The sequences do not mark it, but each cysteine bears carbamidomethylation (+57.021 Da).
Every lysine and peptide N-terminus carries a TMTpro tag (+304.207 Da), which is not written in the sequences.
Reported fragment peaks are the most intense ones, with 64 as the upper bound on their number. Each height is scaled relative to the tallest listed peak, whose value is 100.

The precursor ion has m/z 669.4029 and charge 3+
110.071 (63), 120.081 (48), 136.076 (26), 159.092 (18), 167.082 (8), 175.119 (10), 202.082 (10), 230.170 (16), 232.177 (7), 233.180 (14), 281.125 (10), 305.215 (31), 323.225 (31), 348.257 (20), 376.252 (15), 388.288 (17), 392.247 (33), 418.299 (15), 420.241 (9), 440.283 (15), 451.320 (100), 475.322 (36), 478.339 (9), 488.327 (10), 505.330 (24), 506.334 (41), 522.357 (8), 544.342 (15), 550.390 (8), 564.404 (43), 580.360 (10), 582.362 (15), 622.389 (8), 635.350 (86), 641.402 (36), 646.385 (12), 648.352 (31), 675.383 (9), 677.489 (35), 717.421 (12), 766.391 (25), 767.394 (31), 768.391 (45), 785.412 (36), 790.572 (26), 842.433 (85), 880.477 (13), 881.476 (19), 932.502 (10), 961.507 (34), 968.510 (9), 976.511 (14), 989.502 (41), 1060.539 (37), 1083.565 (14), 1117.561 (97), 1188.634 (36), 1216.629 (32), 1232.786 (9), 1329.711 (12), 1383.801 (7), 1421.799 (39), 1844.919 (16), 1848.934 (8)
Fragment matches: y1+ +K 451.320 | y2+ +I 564.404 | y3+ +L 677.489 | y4+ +I 790.572 | b1+ +D 420.241 | b3+ +LD 648.352 | b4+ +H 785.412 | b5+ +G 842.433 | b6+ +F 989.502 | b7+ +A 1060.539 | b8+ +G 1117.561 | b9+ +V 1216.629 | b10+ +I 1329.711 | b4-H2O+ 767.394 | a1+ 392.247 | a2+ 505.330 | a6+ 961.507 | a9+ 1188.634 | immonium H 110.071 | immonium F 120.081 | whole tag 305.215
Proposed peptides:
1. DLDHGFAGVILIK (0.99)
Elemental formula: C81[13C]14H154N18[15N]4O24 | Error: +0.6 ppm | Backbone bonds with an ion: 11 of 12 | Organism: Rattus norvegicus | Observed mass: 2005.187 Da | Termini: one end was not made by the enzyme

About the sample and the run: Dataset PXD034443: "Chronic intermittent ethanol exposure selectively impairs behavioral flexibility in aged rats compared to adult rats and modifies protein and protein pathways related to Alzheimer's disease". Taxonomy: Rattus norvegicus. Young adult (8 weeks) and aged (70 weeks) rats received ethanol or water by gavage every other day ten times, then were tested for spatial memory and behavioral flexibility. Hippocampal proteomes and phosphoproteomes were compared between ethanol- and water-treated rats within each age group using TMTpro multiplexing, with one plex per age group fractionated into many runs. Protease: trypsin. Acquisition instrument: Q Exactive HF.